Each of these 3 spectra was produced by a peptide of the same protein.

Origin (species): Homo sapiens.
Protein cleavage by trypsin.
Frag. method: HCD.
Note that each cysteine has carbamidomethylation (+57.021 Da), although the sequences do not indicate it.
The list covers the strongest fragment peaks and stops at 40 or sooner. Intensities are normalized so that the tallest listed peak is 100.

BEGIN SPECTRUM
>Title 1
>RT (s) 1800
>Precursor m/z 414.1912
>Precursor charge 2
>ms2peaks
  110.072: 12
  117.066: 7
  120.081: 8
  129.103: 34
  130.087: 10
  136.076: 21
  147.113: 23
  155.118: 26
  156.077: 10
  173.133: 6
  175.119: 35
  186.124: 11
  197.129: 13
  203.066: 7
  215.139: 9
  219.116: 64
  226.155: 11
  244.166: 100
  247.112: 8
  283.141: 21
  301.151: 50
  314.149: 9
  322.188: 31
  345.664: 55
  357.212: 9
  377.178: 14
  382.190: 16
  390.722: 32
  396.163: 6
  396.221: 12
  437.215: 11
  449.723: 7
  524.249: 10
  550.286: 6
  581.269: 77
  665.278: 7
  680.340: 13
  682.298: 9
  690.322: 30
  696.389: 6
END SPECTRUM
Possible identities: {"M(+15.99)VGFSDR": 0.99}
Ion assignments:
mz,ion
175.119,y1
377.178,y3
524.249,y4
581.269,y5
680.340,y6
247.112,b2
219.116,a2
382.190,p-CH4SO++
120.081,imm. F

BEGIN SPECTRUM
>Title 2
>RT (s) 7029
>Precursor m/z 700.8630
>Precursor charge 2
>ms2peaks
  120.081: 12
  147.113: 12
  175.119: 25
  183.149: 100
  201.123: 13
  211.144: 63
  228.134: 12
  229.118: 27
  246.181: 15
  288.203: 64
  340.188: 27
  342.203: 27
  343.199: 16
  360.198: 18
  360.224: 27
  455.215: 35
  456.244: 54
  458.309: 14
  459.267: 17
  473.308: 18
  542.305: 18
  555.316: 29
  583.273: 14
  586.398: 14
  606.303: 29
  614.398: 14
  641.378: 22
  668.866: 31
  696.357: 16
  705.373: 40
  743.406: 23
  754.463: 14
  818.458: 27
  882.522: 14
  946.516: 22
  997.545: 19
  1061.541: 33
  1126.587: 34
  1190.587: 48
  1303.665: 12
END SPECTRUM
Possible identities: {"PLEDQLVM(+15.99)VGQR": 0.99}
Ion assignments:
mz,ion
175.119,y1
360.198,y3
459.267,y4
606.303,y5
705.373,y6
818.458,y7
946.516,y8
1061.541,y9
1190.587,y10
1303.665,y11
211.144,b2
340.188,b3
455.215,b4
583.273,b5
696.357,b6
542.305,y5-CH4SO
641.378,y6-CH4SO
754.463,y7-CH4SO
882.522,y8-CH4SO
997.545,y9-CH4SO
1126.587,y10-CH4SO
183.149,a2
668.866,p-CH4SO++
456.244,internal DQLV

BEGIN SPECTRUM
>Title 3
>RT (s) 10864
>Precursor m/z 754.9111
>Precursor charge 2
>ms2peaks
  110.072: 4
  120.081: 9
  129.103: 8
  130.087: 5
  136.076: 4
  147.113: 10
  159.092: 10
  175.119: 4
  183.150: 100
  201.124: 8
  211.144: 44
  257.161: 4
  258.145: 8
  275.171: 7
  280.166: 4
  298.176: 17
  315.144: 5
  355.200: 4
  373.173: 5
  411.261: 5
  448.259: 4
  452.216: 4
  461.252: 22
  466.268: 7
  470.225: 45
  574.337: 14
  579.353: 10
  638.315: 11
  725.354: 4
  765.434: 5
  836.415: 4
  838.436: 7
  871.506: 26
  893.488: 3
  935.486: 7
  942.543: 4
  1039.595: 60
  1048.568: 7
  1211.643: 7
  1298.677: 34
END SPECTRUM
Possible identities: {"PISGDPAPTVIWQK": 0.99}
Ion assignments:
mz,ion
147.113,y1
275.171,y2
461.252,y3
574.337,y4
871.506,y7
942.543,y8
1039.595,y9
1211.643,y11
1298.677,y12
211.144,b2
298.176,b3
355.200,b4
470.225,b5
638.315,b7
836.415,b9
935.486,b10
1048.568,b11
129.103,y1-H2O
130.087,y1-NH3
257.161,y2-H2O
258.145,y2-NH3
280.166,b3-H2O
452.216,b5-H2O
183.150,a2
201.124,internal IS
315.144,internal WQ
373.173,internal ISGD
411.261,internal PTVI
466.268,internal PAPTV
579.353,internal PAPTVI
159.092,imm. W

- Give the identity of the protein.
  Myosin-binding protein C, cardiac-type (MYBPC3, Q14896).

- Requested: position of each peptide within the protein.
  PLEDQLVMVGQR (459-470), PISGDPAPTVIWQK (672-685), MVGFSDR (1144-1150).

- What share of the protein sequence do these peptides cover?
  33 of 1274 residues covered (3%).